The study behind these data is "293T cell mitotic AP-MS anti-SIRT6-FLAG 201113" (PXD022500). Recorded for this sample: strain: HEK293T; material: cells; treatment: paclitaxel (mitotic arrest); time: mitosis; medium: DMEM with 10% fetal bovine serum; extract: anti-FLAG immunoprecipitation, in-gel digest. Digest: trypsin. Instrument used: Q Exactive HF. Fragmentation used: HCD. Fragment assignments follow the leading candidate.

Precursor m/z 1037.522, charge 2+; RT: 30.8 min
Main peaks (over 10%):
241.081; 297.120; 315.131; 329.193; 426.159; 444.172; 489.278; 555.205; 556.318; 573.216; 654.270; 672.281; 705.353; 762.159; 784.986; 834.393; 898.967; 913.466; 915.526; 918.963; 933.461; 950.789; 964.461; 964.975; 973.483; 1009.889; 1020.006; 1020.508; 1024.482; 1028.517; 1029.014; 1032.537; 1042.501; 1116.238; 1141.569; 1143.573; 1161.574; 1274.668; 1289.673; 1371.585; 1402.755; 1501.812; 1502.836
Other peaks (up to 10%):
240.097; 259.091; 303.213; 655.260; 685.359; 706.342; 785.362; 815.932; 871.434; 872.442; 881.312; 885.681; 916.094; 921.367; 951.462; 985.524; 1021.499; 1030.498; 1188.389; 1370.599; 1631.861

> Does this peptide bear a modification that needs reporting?
No, there is none to report.

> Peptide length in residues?
18 residues long.

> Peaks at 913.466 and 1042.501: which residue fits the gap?
The match is glutamate (E): gap 129.035, residue mass 129.043.

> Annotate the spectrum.
  241.081 EE-H2O internal
  259.091 EE internal
  297.120 b_3-H2O
  303.213 y_2
  315.131 b_3
  426.159 b_4-H2O
  444.172 b_4
  489.278 y_4
  555.205 b_5-H2O
  573.216 b_5
  654.270 b_6-H2O
  655.260 b_6-NH3
  672.281 b_6
  705.353 y_6
  785.362 b_7
  815.932 y_14 2+
  834.393 y_7
  913.466 b_8
  933.461 y_8
  964.461 b_17 2+
  1024.482 b_9-H2O
  1028.517 prec-H2O 2+
  1029.014 prec-NH3 2+
  1032.537 y_9
  1042.501 b_9
  1141.569 b_10
  1143.573 y_10-H2O
  1161.574 y_10
  1289.673 y_11
  1402.755 y_12
  1501.812 y_13

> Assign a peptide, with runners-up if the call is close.
EGQEEVLKEVVESEGERK
Confidence in the match: confident, 99%
Next best: none

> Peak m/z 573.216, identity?
Ion b_5 is the peak at m/z 573.216: the first 5 residues (EGQEE), charge 1+.

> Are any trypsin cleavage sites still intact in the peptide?
Cleavage did not occur after K8 and R17; the total is 2.

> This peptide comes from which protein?
SWI/SNF complex subunit SMARCC2 (SMARCC2, Q8TAQ2), residues 829 to 846.